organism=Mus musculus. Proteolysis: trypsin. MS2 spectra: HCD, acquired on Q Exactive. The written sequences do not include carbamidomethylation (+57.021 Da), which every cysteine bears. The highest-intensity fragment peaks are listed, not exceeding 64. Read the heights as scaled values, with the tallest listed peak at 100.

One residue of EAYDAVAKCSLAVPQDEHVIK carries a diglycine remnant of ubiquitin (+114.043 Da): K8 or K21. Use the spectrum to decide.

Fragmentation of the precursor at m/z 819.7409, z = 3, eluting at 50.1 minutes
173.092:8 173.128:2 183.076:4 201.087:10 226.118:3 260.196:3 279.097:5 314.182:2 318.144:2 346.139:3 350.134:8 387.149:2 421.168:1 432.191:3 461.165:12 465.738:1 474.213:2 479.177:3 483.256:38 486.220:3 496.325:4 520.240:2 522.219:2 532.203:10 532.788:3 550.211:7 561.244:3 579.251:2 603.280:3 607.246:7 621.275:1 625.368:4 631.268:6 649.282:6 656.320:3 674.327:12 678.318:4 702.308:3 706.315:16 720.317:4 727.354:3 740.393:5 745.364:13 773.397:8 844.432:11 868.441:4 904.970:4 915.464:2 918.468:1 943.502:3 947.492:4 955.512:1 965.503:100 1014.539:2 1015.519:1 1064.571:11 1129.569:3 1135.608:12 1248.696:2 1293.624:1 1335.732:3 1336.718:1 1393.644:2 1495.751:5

y8 2+ at 483.256, y8 at 965.503 and y10 at 1135.608: consistent with K8, not with K21. It sits on K8: EAYDAVAK[GG]CSLAVPQDEHVIK.

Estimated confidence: very high
Assigned peaks:
173.092 a2
183.076 b2-H2O
201.087 b2
226.118 int. PQ
260.196 y2
279.097 int. YD
314.182 int. AK[GG]
346.139 b3-H2O
350.134 int. AYD
421.168 int. AYDA
432.191 int. CSLA
461.165 b4-H2O
474.213 int. AK[GG]C
479.177 b4
483.256 y8 2+
496.325 y4
522.219 a5
532.203 b5-H2O
532.788 y9 2+
550.211 b5
561.244 int. AK[GG]CS
607.246 int. PQDEH
625.368 y5
631.268 b6-H2O
649.282 b6
702.308 b7-H2O
706.315 int. PQDEHV
720.317 b7
740.393 y6
868.441 y7
904.970 y15 2+
947.492 y8-H2O
965.503 y8
1064.571 y9
1135.608 y10
1248.696 y11
1335.732 y12
1393.644 b12
1495.751 y13